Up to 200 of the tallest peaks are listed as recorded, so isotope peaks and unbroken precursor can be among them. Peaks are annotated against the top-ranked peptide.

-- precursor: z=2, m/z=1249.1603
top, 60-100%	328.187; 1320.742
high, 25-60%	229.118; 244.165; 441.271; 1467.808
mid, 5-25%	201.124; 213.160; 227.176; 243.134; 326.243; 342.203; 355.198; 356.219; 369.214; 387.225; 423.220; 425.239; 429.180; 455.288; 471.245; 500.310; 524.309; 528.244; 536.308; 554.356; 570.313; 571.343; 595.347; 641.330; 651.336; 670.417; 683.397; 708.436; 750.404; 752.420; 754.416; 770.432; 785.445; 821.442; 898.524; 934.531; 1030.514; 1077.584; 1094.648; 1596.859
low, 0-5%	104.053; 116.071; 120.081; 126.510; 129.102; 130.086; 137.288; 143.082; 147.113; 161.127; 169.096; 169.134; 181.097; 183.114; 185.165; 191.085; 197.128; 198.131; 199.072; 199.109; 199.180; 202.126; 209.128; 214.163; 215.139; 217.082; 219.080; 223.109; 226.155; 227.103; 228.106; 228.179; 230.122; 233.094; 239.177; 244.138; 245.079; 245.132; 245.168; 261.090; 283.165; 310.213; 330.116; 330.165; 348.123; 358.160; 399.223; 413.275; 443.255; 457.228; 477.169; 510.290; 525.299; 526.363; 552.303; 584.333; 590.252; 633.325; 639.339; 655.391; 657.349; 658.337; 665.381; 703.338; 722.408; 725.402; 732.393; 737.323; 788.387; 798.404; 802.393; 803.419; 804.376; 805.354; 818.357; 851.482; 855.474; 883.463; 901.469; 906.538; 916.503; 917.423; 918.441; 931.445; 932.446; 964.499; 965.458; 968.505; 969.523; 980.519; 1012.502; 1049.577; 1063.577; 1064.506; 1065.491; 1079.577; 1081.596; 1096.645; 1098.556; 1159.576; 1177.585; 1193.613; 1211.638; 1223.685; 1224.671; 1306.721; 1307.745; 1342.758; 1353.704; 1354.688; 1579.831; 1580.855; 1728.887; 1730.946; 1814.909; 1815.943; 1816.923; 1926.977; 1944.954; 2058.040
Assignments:
y1	147.113
y2	244.165
y3	387.225
y4	500.310
y5	571.343
y6	670.417
y7	785.445
y8	898.524
y10	1094.648
y11	1223.685
y12	1320.742
y13	1467.808
y14	1596.859
y16	1814.909
b2	229.118
b3	328.187
b4	441.271
b5	554.356
b6	683.397
b7	770.432
b8	901.469
b9	1030.514
b10	1177.585
b17	1926.977
y1-H2O	129.102
y1-NH3	130.086
y2-H2O	226.155
y3-H2O	369.214
y13-H2O++	725.402
y14-NH3	1579.831
b6-H2O	665.381
b7-H2O	752.420
b8-H2O	883.463
b9-H2O	1012.502
b10-H2O	1159.576
a2	201.124
a4	413.275
a5	526.363
PV-CO internal	169.134
LV-CO internal	185.165
SM-CO internal	191.085
PV internal	197.128
ES-H2O internal	199.072
PE-CO internal	199.109
IL-CO internal	199.180
LV internal	213.160
LE-CO internal	215.139
ES internal	217.082
SM internal	219.080
PE internal	227.103
IL internal	227.176
ME-CO internal	233.094
LE internal	243.134
ME internal	261.090
PVI internal	310.213
LVI internal	326.243
LES internal	330.165
ESM internal	348.123
ILE internal	356.219
IDVA internal	399.223
PVID internal	425.239
VILE internal	455.288
ESME internal	477.169
PVIDV internal	524.309
PEPVI internal	536.308
PVIDVA internal	595.347
PEPVID internal	651.336
imm(M)	104.053
imm(F)	120.081
PV internal 13C	198.131
a2 13C	202.126
LV internal 13C	214.163
PE internal 13C	228.106
IL internal 13C	228.179
b2 13C	230.122
LE internal 13C	244.138
y2 13C	245.168
Likeliest peptide: DLVILESMEFPEPVIDVAIE[Methyl]PK
ID confidence: 0.90
Molecular formula: C115H185N23O36S
Backbone bonds with an ion: 19 of 21
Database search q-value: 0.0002
Protein's organism: Bacillus subtilis

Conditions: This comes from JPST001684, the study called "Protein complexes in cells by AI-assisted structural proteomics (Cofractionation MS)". Source species: Bacillus subtilis subsp. subtilis str. 168. The sample: strain: 168. The proteins underwent trypsin digestion. The peptides were measured on Q Exactive.